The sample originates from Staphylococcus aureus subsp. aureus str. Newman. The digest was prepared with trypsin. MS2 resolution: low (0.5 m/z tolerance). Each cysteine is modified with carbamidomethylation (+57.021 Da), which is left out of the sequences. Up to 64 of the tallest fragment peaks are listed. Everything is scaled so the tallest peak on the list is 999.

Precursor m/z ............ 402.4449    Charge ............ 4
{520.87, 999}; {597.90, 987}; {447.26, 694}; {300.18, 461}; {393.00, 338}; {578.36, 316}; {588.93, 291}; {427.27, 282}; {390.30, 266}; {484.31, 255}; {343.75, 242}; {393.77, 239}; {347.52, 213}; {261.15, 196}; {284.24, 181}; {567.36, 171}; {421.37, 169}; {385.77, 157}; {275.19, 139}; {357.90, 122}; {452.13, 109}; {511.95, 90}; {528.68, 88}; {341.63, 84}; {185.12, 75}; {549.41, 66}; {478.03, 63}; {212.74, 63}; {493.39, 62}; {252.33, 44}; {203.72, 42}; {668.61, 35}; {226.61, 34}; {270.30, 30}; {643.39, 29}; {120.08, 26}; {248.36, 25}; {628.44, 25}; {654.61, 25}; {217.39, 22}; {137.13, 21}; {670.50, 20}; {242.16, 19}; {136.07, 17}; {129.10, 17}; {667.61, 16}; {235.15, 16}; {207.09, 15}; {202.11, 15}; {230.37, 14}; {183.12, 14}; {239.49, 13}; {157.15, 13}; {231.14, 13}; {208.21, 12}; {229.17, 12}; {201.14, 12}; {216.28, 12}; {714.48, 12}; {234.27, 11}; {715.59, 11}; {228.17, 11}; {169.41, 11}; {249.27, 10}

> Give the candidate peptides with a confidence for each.
GVHSADFNK[Label:13C(6)15N(2)]DDIDR[Label:13C(6)15N(4)] - 99%

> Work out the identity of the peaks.
520.87 is y8++ | 597.90 is b11++ | 447.26 is y7++ | 300.18 is y2 | 578.36 is y9++ | 588.93 is b11-H2O++ | 390.30 is y6++ | 484.31 is y12+++ | 284.24 is b6++ | 567.36 is b6 | 357.90 is b7++ | 452.13 is b5 | 185.12 is y1 | 549.41 is b6-H2O | 226.61 is b5++ | 643.39 is y5 | 120.08 is F immonium | 654.61 is b12++